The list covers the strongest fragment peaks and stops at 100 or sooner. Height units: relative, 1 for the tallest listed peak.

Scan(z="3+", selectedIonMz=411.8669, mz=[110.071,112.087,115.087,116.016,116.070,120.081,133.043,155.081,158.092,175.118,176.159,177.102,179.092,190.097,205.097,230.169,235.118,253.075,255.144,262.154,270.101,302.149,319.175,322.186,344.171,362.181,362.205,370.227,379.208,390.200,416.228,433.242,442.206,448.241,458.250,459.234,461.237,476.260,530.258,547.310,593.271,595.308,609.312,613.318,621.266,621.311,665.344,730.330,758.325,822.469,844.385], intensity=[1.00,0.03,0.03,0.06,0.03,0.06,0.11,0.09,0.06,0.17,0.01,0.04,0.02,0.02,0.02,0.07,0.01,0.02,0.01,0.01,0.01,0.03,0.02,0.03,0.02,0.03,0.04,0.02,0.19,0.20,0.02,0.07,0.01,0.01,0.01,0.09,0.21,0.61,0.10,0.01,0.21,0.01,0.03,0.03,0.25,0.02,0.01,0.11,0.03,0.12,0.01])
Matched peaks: 175.118 [y1]; 322.186 [y2]; 379.208 [y3]; 476.260 [y4]; 613.318 [y5]; 844.385 [y7]; 390.200 [b1]; 461.237 [b2]; 621.266 [b3]; 758.325 [b4]; 158.092 [y1-NH3]; 362.181 [y3-NH3]; 458.250 [y4-H2O]; 459.234 [y4-NH3]; 362.205 [a1]; 433.242 [a2]; 593.271 [a3]; 730.330 [a4]; 155.081 [int PG]; 177.102 [int GF-CO]; 205.097 [int GF]; 235.118 [int HP]; 302.149 [int PGF]; 110.071 [immonium H]; 112.087 [immonium R-NH3]; 120.081 [immonium F]; 133.043 [immonium C(cam)]; 230.169 [cleaved tag]
Likeliest peptide: (+229.16)-C(+57.02)AC(+57.02)HPGFR
Probability correct: 0.99
Other candidates: none close
Modifications: a TMT 6/10/11-plex tag on the N-terminus, carbamidomethylation on C1 and carbamidomethylation on C3 | Error: +3.5 ppm | Matched intensity: 86% | Bonds covered: 7 of 7 | Protein's organism: Nematostella vectensis | Precursor neutral mass: 1232.579 Da | Order not shown by the fragments: none

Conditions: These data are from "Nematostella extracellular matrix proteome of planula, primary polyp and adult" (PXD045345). Sampled organism(s): Nematostella vectensis. The sample: material: decellularized mesoglea (extracellular matrix). Protein digestion was performed with trypsin. These spectra were measured on Q Exactive.